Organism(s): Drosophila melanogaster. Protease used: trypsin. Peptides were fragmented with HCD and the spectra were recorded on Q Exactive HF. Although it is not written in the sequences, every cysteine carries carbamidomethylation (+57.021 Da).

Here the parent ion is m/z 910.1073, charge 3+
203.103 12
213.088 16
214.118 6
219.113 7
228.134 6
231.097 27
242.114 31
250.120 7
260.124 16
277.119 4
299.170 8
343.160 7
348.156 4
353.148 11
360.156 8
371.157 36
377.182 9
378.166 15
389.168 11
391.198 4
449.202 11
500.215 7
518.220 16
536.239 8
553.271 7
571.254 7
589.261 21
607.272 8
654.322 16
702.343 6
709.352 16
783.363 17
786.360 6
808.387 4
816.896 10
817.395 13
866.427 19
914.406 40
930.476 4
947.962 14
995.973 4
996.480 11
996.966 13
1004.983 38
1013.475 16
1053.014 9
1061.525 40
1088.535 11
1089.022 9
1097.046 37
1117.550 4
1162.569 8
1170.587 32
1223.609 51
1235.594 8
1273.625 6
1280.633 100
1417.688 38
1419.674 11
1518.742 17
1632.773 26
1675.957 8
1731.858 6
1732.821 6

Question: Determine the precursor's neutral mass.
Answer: 2727.300 Da, found by subtracting 1.00728 from the m/z and multiplying the difference by 3.

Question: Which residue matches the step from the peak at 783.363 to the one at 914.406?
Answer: A gap of 131.043 fits methionine (M), residue mass 131.040.

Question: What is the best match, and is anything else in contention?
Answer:
1. SATEFAINYVNTHGPLVMETNTYR (near certain)

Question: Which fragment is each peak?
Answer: 553.271 (y4), 654.322 (y5), 783.363 (y6), 914.406 (y7), 1013.475 (y8), 1223.609 (y10), 1280.633 (y11), 1417.688 (y12), 709.352 (y12^2+), 1518.742 (y13), 1632.773 (y14), 816.896 (y14^2+), 1731.858 (y15), 866.427 (y15^2+), 947.962 (y16^2+), 1004.983 (y17^2+), 1061.525 (y18^2+), 1097.046 (y19^2+), 1170.587 (y20^2+), 260.124 (b3), 389.168 (b4), 536.239 (b5), 607.272 (b6), 1088.535 (b20^2+), 808.387 (y14-NH3^2+), 995.973 (y17-H2O^2+), 996.480 (y17-NH3^2+), 1053.014 (y18-NH3^2+), 242.114 (b3-H2O), 371.157 (b4-H2O), 518.220 (b5-H2O), 589.261 (b6-H2O), 702.343 (b7-H2O), 203.103 (int(TE-CO)), 213.088 (int(TE-H2O)), 214.118 (int(VN)), 219.113 (int(FA)), 228.134 (int(IN)), 231.097 (int(TE)), 277.119 (int(EF)), 299.170 (int(AIN)), 348.156 (int(EFA)), 360.156 (int(TEF-H2O)), 377.182 (int(NYV)), 378.166 (int(TEF)), 391.198 (int(INY)), 449.202 (int(ATEF)), 817.395 (y14^2+ isotope)